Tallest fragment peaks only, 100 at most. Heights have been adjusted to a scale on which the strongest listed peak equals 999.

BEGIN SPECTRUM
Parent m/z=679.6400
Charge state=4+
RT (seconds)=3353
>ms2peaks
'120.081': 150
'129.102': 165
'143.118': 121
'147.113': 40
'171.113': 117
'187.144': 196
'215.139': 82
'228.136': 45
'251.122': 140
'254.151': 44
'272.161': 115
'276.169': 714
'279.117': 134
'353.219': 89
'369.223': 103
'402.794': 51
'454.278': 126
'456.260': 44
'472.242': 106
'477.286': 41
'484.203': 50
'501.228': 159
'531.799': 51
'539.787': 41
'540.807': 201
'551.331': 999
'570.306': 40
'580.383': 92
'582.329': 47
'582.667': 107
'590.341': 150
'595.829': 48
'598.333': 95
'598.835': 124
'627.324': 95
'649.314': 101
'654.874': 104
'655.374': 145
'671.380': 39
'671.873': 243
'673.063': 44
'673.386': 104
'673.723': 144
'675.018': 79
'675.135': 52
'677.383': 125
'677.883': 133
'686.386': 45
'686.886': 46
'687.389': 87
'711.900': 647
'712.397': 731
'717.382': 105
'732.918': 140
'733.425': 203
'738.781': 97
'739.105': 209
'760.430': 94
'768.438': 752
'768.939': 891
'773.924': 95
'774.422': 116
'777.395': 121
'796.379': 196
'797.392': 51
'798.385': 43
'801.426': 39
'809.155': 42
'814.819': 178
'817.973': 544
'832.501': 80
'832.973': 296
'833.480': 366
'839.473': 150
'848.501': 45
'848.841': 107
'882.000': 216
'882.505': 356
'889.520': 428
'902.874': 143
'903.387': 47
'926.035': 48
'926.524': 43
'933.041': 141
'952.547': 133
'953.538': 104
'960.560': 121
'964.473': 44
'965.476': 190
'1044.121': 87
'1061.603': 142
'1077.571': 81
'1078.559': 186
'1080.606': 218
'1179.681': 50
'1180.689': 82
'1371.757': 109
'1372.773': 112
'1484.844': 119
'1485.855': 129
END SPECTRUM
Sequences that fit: {"GDTNIKPILQVINIRPITTGNSPPR picked at isotope +1": 0.90}
Modifications: none
Molecular formula: C119H204N36O36
Calculated mass: 2713.5239 Da
Share of listed intensity explained: 39%
Protein: Replication protein A 70 kDa DNA-binding subunit (RPA1, P27694)
Taxon: Homo sapiens
Measured neutral mass: 2714.531 Da (M+1 peak)
Fragment ions:
y3	369.223
y4	456.260
b5-NH3	484.203
b5	501.228
b10-H2O²⁺	531.799
b10²⁺	540.807
y5	570.306
b11²⁺	590.341
y11²⁺	598.333
y11²⁺ isotope	598.835
y6	627.324
y12²⁺	654.874
y12²⁺ isotope	655.374
precursor-NH3⁴⁺	675.135
y13²⁺	711.900
y13²⁺ isotope	712.397
y20³⁺	738.781
y14²⁺	768.438
y14²⁺ isotope	768.939
y15²⁺	817.973
b8	839.473
y16²⁺	882.000
y16²⁺ isotope	882.505
b9	952.547
b10	1080.606
b11	1179.681
b11 isotope	1180.689

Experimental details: The sample analysed here came from Homo sapiens. Proteins were subjected to digestion with trypsin. MS/MS fragmentation: HCD.